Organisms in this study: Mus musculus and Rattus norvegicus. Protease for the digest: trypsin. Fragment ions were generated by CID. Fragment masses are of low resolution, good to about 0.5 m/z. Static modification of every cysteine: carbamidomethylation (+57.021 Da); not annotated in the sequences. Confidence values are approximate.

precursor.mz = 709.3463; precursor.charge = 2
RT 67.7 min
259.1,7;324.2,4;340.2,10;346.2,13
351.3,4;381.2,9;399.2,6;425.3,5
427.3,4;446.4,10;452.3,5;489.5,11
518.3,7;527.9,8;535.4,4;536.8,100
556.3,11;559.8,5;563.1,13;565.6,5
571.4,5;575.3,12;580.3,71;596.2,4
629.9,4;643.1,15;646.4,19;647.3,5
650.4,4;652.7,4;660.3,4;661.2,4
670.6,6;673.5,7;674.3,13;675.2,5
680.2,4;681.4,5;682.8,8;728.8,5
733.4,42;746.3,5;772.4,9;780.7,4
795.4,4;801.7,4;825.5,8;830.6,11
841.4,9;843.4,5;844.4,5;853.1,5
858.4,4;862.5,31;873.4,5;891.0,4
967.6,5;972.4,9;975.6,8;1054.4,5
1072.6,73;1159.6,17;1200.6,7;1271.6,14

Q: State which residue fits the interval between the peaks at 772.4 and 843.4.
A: Subtraction gives 71.0, which matches the residue mass of alanine (A) (71.0).

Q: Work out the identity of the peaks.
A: 446.4 (y4), 575.3 (y5), 646.4 (y6), 733.4 (y7), 862.5 (y8), 975.6 (y9), 1072.6 (y10), 536.8 (y10^2+), 1159.6 (y11), 580.3 (y11^2+), 629.9 (y12^2+), 259.1 (b2), 346.2 (b3), 556.3 (b5), 772.4 (b7), 843.4 (b8), 972.4 (b9), 1200.6 (b11), 1271.6 (b12), 425.3 (b4-H2O), 825.5 (b8-H2O), 647.3 (y6 isotope)

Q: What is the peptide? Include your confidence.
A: {"(fo)-MVSPIESAEDLAK": 0.85, "other": 0.15}

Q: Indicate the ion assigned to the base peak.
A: m/z 536.8 is due to y10^2+, that is, the last 10 residues (PIESAEDLAK), charge 2+.

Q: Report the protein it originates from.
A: Glutamate receptor 3 (Gria3, Q9Z2W9, Mus musculus), residues 655 to 667; number of other genes with the same peptide: 6.

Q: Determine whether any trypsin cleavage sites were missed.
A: None.